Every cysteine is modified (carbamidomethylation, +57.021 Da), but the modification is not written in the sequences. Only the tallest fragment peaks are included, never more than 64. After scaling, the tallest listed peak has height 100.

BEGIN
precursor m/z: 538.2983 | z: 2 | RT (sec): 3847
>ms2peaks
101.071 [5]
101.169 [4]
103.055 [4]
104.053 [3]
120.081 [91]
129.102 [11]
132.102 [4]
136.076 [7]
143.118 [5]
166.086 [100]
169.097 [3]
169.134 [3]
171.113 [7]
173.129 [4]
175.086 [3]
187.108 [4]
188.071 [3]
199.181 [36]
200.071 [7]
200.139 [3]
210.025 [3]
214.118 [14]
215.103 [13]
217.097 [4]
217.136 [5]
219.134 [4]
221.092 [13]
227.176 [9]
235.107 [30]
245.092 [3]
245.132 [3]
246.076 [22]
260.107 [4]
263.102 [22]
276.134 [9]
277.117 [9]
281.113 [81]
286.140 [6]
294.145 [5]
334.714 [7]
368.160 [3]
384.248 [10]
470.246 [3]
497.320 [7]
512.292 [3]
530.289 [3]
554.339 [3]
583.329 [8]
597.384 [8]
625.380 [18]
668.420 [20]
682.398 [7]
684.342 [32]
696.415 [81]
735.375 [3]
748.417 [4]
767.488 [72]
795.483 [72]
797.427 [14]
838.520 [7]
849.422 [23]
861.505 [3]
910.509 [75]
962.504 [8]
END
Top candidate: LLNRGAAVDF
Reliability: 0.99
Explained intensity: 72%
Organism: Homo sapiens
Precursor neutral mass: 1074.582 Da
Fragment annotation: 166.086 is y1+ +F, 281.113 is y2+ +D, 735.375 is y7+, 849.422 is y8+ +N, 962.504 is y9+ +L, 227.176 is b2+ +LL, 497.320 is b4+ +NR, 554.339 is b5+ +G, 625.380 is b6+ +A, 696.415 is b7+ +A, 795.483 is b8+ +V, 910.509 is b9+ +D, 263.102 is y2-H2O+, 199.181 is a2+, 597.384 is a6+, 668.420 is a7+, 767.488 is a8+, 143.118 is int. AV-CO, 171.113 is int. AV, 187.108 is int. VD-CO, 215.103 is int. VD, 286.140 is int. AVD, 120.081 is immonium F

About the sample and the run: The material is from Homo sapiens. Experimental condition: material: prefrontal cortex, sarkosyl-insoluble filament extract; clinical group: FTLD-TDP type C; extract: sarkosyl-insoluble, chymotrypsin digest; fraction: 3. Proteins were proteolysed with chymotrypsin. Measured on Q Exactive Plus (HCD).